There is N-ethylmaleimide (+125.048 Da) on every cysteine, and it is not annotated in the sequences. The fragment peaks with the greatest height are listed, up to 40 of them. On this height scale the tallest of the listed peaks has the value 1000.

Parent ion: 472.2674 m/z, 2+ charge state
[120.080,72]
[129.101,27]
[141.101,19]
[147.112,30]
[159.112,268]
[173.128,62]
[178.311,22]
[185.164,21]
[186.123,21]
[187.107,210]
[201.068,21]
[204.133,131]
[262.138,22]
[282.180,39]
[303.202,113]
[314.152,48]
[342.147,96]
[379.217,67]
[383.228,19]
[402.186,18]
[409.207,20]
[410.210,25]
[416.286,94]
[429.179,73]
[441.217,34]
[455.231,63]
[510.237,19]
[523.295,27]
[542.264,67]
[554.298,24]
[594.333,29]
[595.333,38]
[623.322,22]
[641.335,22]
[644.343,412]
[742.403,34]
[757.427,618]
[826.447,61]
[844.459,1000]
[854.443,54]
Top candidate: VSICLVGK [confident, 99%]
Calculated monoisotopic mass: 942.5208 Da
Precursor mass error: -0.6 ppm
Bonds covered: 7 of 7
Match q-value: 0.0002
Measured neutral mass: 942.520 Da
Ions assigned: y1 +K (147.112), y2 +G (204.133), y3 +V (303.202), y4 +L (416.286), y5 +C (644.343), y6 +I (757.427), y6(2+) (379.217), y7 +S (844.459), b2 +VS (187.107), b5 +ICL (641.335), y1-H2O (129.101), y2-H2O (186.123), y7-H2O (826.447), b3-H2O (282.180), b4-H2O (510.237), b5-H2O (623.322), a2 (159.112), internal-IC-CO (314.152), internal-IC (342.147), internal-SIC (429.179), internal-CLV (441.217), internal-ICL (455.231), internal-SICL (542.264), internal-ICLV (554.298)

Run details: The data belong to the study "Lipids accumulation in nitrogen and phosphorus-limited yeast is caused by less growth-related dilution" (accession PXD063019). The study covers Yarrowia lipolytica and Rhodotorula toruloides. Digest: trypsin. The spectra were recorded with HCD fragmentation.